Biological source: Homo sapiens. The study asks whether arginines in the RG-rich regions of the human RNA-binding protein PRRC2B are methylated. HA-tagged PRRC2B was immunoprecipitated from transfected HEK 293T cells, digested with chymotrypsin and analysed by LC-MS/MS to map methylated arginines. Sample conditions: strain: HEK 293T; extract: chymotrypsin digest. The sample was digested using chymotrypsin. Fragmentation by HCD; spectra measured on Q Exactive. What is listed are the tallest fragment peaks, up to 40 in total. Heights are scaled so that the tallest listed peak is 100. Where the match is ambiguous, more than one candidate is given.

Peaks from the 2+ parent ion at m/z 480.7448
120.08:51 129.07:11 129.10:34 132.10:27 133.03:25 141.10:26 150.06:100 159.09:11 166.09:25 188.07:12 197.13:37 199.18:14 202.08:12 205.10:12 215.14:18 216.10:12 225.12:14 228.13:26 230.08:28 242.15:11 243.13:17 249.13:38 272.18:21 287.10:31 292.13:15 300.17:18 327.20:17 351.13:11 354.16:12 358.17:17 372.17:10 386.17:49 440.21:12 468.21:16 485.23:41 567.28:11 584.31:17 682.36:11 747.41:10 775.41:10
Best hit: NDGVVVQVM
Conf.: near certain, 99%
Other contenders: nothing close
PTMs: none; Cleavages seen: 7 of 8; Source protein: Ras GTPase-activating protein-binding protein 1 (G3BP1, Q13283); Taxon: Homo sapiens; Measured neutral mass: 959.475 Da; Specificity: one end was not made by the enzyme; Order taken from the database: N1-D2
Labelled peaks:
y1 150.06
y2 249.13
b2 230.08
b3 287.10
b4 386.17
b5 485.23
b6 584.31
b5-NH3 468.21
b6-NH3 567.28
a2 202.08
a4 358.17
internal-VVQ 327.20